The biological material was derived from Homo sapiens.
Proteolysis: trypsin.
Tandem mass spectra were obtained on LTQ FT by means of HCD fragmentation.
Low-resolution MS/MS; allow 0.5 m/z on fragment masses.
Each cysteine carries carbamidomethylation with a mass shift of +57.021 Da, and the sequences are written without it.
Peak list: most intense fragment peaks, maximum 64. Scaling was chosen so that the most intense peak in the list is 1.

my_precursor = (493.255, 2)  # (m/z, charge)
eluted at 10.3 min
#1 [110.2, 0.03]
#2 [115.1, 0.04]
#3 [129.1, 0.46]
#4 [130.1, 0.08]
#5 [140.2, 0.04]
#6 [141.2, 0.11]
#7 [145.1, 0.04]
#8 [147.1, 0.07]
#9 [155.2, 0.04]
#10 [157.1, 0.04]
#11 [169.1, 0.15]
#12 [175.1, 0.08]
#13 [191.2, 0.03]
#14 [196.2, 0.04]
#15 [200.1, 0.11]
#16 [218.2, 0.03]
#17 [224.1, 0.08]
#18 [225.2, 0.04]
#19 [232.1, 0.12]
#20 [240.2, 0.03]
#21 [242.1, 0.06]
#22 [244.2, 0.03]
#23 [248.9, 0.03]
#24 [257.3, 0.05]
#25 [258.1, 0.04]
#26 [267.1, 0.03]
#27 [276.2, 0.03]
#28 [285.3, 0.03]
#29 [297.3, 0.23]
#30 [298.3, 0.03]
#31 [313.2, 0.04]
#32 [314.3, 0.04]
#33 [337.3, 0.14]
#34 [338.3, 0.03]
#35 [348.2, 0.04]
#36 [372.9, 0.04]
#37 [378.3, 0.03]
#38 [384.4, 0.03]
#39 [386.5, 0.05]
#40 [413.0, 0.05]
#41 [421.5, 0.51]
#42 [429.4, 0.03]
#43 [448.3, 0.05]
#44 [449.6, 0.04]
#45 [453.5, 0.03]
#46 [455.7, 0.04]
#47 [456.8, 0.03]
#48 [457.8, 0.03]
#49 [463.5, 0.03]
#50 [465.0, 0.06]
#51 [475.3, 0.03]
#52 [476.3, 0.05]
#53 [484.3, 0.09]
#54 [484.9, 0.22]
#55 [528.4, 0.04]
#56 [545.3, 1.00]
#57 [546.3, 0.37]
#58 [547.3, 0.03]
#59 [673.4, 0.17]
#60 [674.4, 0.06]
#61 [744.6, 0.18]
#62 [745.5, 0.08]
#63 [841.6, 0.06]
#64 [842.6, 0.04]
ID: GSPAKPSEGR
Probability correct: 99%
PTMs: none
Formula: C40H68N14O15
Monoisotopic mass: 984.4989 Da
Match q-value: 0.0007
From protein: Isoform 2 of NADH dehydrogenase [ubiquinone] flavoprotein 3, mitochondrial (NDUFV3, P56181-2)
Protein positions: 231-240
Species: Homo sapiens
Neutral mass: 984.495 Da
Residues whose order the peaks leave open: G1-S2, S7-E8
Peaks accounted for: b(2) at 145.1 | y(1) at 175.1 | b(3)-H2O at 224.1 | y(2) at 232.1 | b(3) at 242.1 | a(4) at 285.3 | b(4) at 313.2 | y(6)(2+) at 337.3 | y(8)(2+) at 421.5 | y(4) at 448.3 | p-H2O(2+) at 484.3 | y(5)-NH3 at 528.4 | y(5) at 545.3 | y(5) M+1 at 546.3 | y(6) at 673.4 | y(6) M+1 at 674.4 | y(7) at 744.6 | y(7) M+1 at 745.5 | y(8) at 841.6 | y(8) M+1 at 842.6